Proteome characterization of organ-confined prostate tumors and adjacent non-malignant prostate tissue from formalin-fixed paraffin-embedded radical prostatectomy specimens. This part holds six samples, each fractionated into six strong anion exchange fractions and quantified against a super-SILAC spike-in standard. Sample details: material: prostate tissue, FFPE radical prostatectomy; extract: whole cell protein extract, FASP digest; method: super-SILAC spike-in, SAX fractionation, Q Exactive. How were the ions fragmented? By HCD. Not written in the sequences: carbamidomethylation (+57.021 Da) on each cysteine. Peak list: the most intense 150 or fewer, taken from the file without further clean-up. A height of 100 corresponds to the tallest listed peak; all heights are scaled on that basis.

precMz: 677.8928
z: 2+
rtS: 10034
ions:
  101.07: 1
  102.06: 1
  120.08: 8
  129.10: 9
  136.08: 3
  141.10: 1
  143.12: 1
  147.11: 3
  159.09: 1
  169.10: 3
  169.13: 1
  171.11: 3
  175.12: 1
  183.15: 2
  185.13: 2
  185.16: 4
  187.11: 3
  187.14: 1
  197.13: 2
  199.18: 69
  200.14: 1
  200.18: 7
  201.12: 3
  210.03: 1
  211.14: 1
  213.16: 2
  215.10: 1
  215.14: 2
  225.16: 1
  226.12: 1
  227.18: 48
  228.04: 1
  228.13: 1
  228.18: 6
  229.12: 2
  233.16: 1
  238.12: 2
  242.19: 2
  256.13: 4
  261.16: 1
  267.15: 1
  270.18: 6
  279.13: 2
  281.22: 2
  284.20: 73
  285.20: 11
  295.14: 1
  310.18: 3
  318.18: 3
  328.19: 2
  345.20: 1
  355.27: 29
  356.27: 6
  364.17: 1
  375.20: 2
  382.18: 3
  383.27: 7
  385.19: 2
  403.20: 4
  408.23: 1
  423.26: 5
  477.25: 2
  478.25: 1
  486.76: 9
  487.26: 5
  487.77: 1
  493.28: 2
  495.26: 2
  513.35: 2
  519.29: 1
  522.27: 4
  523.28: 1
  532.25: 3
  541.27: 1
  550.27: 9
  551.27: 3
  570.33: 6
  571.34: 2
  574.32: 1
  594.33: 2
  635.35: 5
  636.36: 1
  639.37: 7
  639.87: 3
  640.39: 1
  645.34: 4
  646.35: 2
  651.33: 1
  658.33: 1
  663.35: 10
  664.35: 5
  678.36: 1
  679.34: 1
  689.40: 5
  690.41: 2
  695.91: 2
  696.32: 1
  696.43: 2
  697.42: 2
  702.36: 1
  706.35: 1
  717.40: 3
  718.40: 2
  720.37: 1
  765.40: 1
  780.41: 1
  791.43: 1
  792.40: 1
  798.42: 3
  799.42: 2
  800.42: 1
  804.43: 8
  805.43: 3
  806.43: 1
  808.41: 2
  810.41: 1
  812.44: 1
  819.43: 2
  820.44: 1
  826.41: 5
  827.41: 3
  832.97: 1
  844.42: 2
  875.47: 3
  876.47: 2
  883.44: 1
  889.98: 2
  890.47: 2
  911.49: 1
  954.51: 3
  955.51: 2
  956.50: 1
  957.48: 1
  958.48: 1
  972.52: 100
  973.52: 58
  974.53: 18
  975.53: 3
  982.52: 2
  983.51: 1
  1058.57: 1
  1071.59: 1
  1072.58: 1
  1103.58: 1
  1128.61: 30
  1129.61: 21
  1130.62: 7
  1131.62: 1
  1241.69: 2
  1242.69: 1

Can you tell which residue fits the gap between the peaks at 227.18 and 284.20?
The gap equals 57.02 and corresponds to glycine (G), which has a residue mass of 57.02.

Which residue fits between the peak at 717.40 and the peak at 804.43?
The peaks are 87.03 apart, matching serine (S) with residue mass 87.03.

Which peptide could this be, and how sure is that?
IIGVPASFFLYK, probability 99%

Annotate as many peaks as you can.
120.08: imm. F
129.10: y1-18
136.08: imm. Y
141.10: PA-28 internal
143.12: IG-28 internal
147.11: y1
169.10: PA internal
169.13: VP-28 internal
171.11: IG internal
197.13: VP internal
199.18: a2
200.18: a2 isotope
227.18: b2
228.18: b2 isotope
233.16: FL-28 internal
238.12: PAS-18 internal
256.13: PAS internal
261.16: FL internal
267.15: FF-28 internal
270.18: IGV internal
284.20: b3
285.20: b3 isotope
295.14: FF internal
310.18: y2
355.27: a4
356.27: a4 isotope
364.17: SFF-18 internal
382.18: SFF internal
383.27: b4
403.20: PASF internal
408.23: FFL internal
423.26: y3
486.76: y8^2+
487.26: y8^2+ isotope
487.77: y8^2+ 2nd isotope
495.26: SFFL internal
550.27: PASFF internal
551.27: PASFF internal isotope
570.33: y4
663.35: PASFFL internal
664.35: PASFFL internal isotope
717.40: y5
718.40: y5 isotope
804.43: y6
805.43: y6 isotope
806.43: y6 2nd isotope
875.47: y7
876.47: y7 isotope
954.51: y8-18
955.51: y8-18 isotope
972.52: y8
973.52: y8 isotope
974.53: y8 2nd isotope
975.53: y8 3rd isotope
1071.59: y9
1128.61: y10
1129.61: y10 isotope
1130.62: y10 2nd isotope
1131.62: y10 3rd isotope
1241.69: y11
1242.69: y11 isotope